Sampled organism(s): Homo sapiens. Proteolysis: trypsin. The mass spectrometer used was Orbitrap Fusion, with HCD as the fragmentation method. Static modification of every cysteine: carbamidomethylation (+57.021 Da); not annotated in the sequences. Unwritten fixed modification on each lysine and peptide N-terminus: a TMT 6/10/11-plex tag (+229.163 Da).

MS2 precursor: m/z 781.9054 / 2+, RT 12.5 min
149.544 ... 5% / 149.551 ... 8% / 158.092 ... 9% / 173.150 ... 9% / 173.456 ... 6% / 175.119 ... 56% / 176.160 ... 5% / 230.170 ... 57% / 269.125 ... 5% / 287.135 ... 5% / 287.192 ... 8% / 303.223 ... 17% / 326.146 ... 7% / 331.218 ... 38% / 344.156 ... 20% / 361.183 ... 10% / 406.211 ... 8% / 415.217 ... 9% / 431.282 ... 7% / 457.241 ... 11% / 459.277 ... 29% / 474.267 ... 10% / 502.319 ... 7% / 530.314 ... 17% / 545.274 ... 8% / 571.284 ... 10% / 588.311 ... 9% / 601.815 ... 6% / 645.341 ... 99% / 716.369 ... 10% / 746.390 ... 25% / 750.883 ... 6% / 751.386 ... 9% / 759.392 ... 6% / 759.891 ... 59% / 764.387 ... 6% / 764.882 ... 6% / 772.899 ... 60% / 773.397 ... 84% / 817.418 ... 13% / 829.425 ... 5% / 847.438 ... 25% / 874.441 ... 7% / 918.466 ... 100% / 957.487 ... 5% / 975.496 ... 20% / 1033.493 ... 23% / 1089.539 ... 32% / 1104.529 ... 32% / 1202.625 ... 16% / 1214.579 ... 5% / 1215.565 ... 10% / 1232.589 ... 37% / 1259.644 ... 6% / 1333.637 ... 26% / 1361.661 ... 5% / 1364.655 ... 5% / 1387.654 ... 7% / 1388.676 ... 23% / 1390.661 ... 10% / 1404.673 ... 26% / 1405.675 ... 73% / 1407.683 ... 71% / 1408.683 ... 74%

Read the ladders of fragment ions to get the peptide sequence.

Since the precursor at m/z 781.9054 has charge 2+, its neutral mass is 1561.796 Da.

y series, C-terminal end first, starting from the mass of water plus a proton (19.018):
y1 175.119: +156.101 = R
y(n) 361.183: +186.064 = a mass that would fit W, or A + D, or E + G
y(n) 474.267: +113.084 = L/I
y(n) 588.311: +114.044 = N
y(n) 716.369: +128.058 = Q
y(n) 817.418: +101.049 = T
y(n) 918.466: +101.048 = T
y(n) 1033.493: +115.027 = D
y(n) 1104.529: +71.036 = A
y(n) 1232.589: +128.060 = Q
From the last y ion to the intact peptide (MH+): 330.21 = T with the terminal +229.16

Beginning at a proton (1.007), read the b ions from the N-terminus:
b1 331.218: +330.211 = T with the terminal +229.16
b2 459.277: +128.059 = Q
b3 530.314: +71.037 = A
b4 645.341: +115.027 = D
b5 746.390: +101.049 = T
b6 847.438: +101.048 = T
b7 975.496: +128.058 = Q
b8 1089.539: +114.043 = N
b9 1202.625: +113.086 = L/I
b10 1259.644: +57.019 = G
b11 1388.676: +129.032 = E
Difference between MH+ less water and the last b ion: 156.12 = R

The matching sequence is TQADTTQNLGER, which has a calculated mass of 1561.790 Da. Telling L from I takes more than these masses.

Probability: 0.99
Fragment ions: 175.119 = y1 | 361.183 = y3 | 474.267 = y4 | 588.311 = y5 | 716.369 = y6 | 817.418 = y7 | 918.466 = y8 | 1033.493 = y9 | 1104.529 = y10 | 1232.589 = y11 | 331.218 = b1 | 459.277 = b2 | 530.314 = b3 | 645.341 = b4 | 746.390 = b5 | 847.438 = b6 | 975.496 = b7 | 1089.539 = b8 | 1202.625 = b9 | 1259.644 = b10 | 1388.676 = b11 | 158.092 = y1-NH3 | 287.135 = y2-NH3 | 344.156 = y3-NH3 | 457.241 = y4-NH3 | 571.284 = y5-NH3 | 1214.579 = y11-H2O | 1215.565 = y11-NH3 | 829.425 = b6-H2O | 957.487 = b7-H2O | 303.223 = a1 | 431.282 = a2 | 502.319 = a3 | 772.899 = parent-H2O^2+ | 773.397 = parent-NH3^2+ | 230.170 = intact tag